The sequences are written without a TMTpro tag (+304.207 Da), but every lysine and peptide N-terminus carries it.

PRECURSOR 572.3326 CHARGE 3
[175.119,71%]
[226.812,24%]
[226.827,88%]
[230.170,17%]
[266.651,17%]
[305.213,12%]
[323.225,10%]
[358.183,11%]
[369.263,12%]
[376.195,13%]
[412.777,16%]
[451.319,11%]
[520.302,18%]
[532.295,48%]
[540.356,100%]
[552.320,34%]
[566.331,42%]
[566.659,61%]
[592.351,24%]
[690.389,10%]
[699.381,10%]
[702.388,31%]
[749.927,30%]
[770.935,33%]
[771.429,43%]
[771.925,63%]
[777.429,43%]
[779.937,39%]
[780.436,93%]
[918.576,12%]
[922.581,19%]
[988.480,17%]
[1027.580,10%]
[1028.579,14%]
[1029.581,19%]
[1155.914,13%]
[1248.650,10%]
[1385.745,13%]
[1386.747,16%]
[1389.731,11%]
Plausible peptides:
  KSPFDSGGRR, 0.90
Mods: only the fixed ones; Formula: C62[13C]14H125N19[15N]4O21; Precursor mass error: -0.7 ppm; Explained intensity: 29%; Backbone bonds with an ion: 4 of 9; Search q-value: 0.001; Neutral mass: 1713.976 Da; Order not shown by the fragments: P3-D5, S6-R9
Marked peaks: y1 at 175.119, y5++ at 266.651, cleaved tag at 305.213, int SGGR at 358.183, b1++ at 369.263, b2++ at 412.777, y5 at 532.295, precursor-H2O+++ at 566.331, precursor-NH3+++ at 566.659, b5++ at 592.351, b9++ at 770.935

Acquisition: Peptides were produced with trypsin as the protease. Spectrometer: Orbitrap Fusion Lumos.